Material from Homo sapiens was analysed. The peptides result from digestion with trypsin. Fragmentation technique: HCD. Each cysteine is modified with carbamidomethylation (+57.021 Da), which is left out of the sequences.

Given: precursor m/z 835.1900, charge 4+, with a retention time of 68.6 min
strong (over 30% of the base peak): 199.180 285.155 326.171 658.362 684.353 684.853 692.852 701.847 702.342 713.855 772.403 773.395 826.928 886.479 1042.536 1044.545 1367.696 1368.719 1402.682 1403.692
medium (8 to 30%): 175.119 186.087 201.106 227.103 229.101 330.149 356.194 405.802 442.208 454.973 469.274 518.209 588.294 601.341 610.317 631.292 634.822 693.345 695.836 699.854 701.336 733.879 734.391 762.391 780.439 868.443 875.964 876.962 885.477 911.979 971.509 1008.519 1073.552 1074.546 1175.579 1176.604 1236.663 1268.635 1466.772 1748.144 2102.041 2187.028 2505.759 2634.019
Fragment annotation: y1 at 175.119 | GQ internal at 186.087 | a2 at 199.180 | PM-CO internal at 201.106 | PE internal at 227.103 | PM internal at 229.101 | VGQ internal at 285.155 | PEV internal at 326.171 | PMT internal at 330.149 | GQVA internal at 356.194 | PMTGM internal at 518.209 | y11^2+ at 588.294 | y5 at 601.341 | PEVVGQ internal at 610.317 | PMTGMI internal at 631.292 | b11^2+ at 634.822 | y6 at 658.362 | b12^2+ at 684.353 | b12^2+ M+1 at 684.853 | y13-H2O^2+ at 693.345 | y13^2+ at 702.342 | b13^2+ at 733.879 | b14^2+ at 762.391 | y7 at 773.395 | b16^2+ at 875.964 | y8 at 886.479 | b8 at 971.509 | b9 at 1042.536 | b20-NH3^2+ at 1073.552 | y10 at 1074.546 | y11 at 1175.579 | b11 at 1268.635 | b12 at 1367.696 | y13 at 1403.692 | b13 at 1466.772
Suggested sequence: LLEYMAHIAPEVVGQVAIPMTGMIN(deam)GNQAIR
Confidence: very likely
Mass error: +8.3 ppm | Bonds covered: 15 of 30 | Protein match: Bcl-2-like protein 15 (BCL2L15, Q5TBC7) | Position in protein: 119-149 | Species: Homo sapiens | Order not fixed by the main ion series: L1-I8, P10-E11, Q15-V16, A17-I18, P19-M20, G22-M23, N27-I30